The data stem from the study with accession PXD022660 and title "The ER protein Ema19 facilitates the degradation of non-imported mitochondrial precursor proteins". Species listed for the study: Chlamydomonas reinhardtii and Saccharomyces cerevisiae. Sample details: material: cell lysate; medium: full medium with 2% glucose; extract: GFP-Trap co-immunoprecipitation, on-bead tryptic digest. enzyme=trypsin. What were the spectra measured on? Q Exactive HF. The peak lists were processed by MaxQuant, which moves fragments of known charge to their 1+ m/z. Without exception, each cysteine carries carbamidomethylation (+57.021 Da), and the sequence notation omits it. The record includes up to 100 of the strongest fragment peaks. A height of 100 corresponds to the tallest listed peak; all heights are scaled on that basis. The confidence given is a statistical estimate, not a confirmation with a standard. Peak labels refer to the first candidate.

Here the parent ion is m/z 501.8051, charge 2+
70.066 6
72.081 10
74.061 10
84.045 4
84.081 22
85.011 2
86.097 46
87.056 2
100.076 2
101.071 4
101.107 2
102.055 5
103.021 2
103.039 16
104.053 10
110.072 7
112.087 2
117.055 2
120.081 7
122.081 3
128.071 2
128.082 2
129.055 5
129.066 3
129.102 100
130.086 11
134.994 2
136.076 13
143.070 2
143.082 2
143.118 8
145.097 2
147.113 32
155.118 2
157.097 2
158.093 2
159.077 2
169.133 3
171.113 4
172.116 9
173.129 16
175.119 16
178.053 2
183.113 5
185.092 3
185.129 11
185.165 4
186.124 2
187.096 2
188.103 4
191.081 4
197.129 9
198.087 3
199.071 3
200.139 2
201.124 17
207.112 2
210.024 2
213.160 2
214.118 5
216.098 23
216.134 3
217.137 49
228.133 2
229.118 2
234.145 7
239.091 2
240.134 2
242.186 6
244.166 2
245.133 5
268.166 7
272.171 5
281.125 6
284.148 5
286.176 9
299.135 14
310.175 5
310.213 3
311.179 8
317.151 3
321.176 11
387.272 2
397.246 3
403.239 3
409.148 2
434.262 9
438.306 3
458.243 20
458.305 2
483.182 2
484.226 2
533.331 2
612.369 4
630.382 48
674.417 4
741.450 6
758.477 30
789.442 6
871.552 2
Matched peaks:
147.113	y1 +K
234.145	y2 +S
321.176	y3 +S
434.262	y4 +I
533.331	y5 +V
630.382	y6 +P
758.477	y7 +K
245.133	b2 +MI
129.102	y1-H2O
130.086	y1-NH3
216.134	y2-H2O
612.369	y6-H2O
741.450	y7-NH3
217.137	a2
310.213	PVI internal
397.246	PVIS internal
438.306	IKPV internal
70.066	Imm-P
72.081	Imm-V
84.081	Imm-K-NH3
86.097	Imm-L/I
101.107	Imm-K
104.053	Imm-M
Match: MIKPVISSK
Assignment confidence: near certain, 99%
Other possibilities: none in contention
Modifications: none | Theoretical neutral mass: 1001.5943 Da | Intensity explained: 52% | Bond coverage: 7 of 8 | Protein: T-complex protein 1 subunit theta (CCT8, P47079) | Taxon: Saccharomyces cerevisiae | Measured neutral mass: 1001.596 Da | Residues the ladder does not order: M1-I2